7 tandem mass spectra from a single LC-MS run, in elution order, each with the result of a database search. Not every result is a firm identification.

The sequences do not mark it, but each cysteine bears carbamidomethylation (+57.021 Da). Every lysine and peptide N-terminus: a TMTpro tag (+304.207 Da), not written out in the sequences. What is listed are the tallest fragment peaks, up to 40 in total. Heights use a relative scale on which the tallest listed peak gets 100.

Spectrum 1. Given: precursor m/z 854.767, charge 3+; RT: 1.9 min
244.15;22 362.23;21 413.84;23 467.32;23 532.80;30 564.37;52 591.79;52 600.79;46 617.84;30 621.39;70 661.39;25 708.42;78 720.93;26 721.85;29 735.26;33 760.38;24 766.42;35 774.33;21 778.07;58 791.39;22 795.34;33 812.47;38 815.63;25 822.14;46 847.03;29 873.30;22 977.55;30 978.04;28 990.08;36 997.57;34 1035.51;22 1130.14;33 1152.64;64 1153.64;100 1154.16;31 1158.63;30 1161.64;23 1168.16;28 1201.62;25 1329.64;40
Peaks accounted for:
708.42 y4
621.39 y3
564.37 y2
617.84 y10^2
532.80 y8^2
977.55 y7
760.38 b5
Call: DGP(ox)P(ox)GPAGNTGAP(ox)GSP(ox)GVSGP(ox)K
Reliability: 0.35

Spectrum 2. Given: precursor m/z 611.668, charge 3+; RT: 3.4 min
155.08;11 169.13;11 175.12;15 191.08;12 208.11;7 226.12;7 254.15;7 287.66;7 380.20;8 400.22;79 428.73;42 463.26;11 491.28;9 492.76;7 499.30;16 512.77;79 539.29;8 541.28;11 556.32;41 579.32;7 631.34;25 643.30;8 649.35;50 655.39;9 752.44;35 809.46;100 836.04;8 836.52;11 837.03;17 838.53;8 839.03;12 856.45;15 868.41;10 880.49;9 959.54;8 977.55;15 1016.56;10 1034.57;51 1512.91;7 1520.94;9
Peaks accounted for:
809.46 y9
1034.57 y12
556.32 y6
752.44 y8
631.34 b4
499.30 y5
856.45 b7
977.55 y11
175.12 y1
155.08 internal GP
880.49 y10
491.28 b2
655.39 y7
539.29 y6-NH3
226.12 internal GPA
254.15 internal GPV
Call: GET(-h2o)GPAGPAGPVGPVGAR
Reliability: 0.55

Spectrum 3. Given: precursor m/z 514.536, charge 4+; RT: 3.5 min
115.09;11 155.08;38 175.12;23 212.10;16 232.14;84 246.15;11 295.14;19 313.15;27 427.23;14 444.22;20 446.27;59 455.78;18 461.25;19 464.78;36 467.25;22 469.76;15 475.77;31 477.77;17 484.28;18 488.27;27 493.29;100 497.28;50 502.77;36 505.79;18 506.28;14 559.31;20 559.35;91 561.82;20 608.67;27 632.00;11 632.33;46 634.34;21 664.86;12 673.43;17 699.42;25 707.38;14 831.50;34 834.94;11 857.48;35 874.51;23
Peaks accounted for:
232.14 y2
502.77 b6^2
608.67 b13^3
175.12 y1
467.25 b5^2
559.31 b7^2
444.22 y4
561.82 y10^2
461.25 y8-NH3^2
469.76 y8^2
707.38 internal PLQRPD
Call: IRDEDALPLQRPDGR
Reliability: 0.80

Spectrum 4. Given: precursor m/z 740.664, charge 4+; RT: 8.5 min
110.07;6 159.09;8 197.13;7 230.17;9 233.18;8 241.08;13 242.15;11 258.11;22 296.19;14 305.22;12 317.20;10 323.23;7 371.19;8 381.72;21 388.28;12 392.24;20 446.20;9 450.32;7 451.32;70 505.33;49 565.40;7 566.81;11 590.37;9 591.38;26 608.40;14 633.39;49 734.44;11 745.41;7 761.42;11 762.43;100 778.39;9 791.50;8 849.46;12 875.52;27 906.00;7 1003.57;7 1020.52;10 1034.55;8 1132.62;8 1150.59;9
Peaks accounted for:
762.43 b4
451.32 y1
633.39 b3
505.33 b2
875.52 b5
591.38 y2-NH3
258.11 internal QE
392.24 b1
608.40 y2
296.19 y2-NH3^2
305.22 tag ion
849.46 y9-NH3^2
242.15 internal IQ
734.44 a4
1150.59 y7-NH3
778.39 internal DKDD
1132.62 b7
791.50 y4-NH3
1034.55 y12-NH3^2
371.19 internal IQE
906.00 y10-NH3^2
745.41 b4-NH3
1003.57 b6
Call: SIQEIQELDKDDESLR(cit)K
Reliability: 0.90
Mods: citrullination on R16
Molecular formula: C109[13C]21H218N26[15N]6O44
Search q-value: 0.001
Protein: Rho GDP-dissociation inhibitor 1 (ARHGDIA, P52565)
Taxon: Homo sapiens

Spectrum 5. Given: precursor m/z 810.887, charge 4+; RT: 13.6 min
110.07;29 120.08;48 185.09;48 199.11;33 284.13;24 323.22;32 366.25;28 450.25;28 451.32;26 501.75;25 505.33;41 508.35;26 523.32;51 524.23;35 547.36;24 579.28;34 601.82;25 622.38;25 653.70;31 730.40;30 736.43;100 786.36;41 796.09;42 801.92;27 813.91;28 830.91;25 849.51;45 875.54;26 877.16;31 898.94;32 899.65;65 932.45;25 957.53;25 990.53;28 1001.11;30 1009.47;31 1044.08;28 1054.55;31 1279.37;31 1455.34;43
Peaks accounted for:
736.43 b4
523.32 b2
120.08 imm(F)
849.51 b5
622.38 b3
Call: AFVNLPTENELTFNAEEYSDISEM(ox)R isolated at M+1
Reliability: 0.40

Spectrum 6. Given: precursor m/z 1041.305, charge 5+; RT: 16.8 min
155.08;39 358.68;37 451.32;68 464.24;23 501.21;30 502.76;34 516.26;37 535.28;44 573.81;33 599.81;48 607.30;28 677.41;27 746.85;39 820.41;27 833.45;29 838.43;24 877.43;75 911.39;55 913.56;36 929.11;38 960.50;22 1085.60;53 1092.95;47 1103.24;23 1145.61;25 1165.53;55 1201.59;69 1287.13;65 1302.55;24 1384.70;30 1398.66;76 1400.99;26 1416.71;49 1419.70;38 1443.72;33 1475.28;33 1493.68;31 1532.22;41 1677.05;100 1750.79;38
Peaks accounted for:
877.43 b6
451.32 y1
1287.13 b21^2
1384.70 y9-H2O
820.41 b5
1145.61 y7
Call: ANQDSGPGLSLEEFIAFEHPEEVDYMTEFVIQEALEEHDK isolated at M+1
Reliability: 0.60

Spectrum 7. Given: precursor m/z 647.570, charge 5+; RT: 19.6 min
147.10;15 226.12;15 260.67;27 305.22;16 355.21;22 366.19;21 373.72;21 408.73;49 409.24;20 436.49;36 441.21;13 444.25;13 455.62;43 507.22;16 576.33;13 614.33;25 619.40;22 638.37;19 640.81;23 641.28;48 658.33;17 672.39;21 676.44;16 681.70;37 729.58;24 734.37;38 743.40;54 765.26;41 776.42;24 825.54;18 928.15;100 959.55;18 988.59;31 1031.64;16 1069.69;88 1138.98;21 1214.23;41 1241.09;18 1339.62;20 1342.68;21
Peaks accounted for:
619.40 y3
959.55 b8
676.44 y4
576.33 b3
Call: AAEAVAAAVGTGATTAAVMAAAGIAAIGPAK isolated at M+1
Reliability: 0.60

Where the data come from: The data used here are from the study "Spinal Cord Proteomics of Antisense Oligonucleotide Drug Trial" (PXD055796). Sample: Homo sapiens. Proteins were subjected to digestion with trypsin. Instrument: Orbitrap Astral (fragmentation by HCD).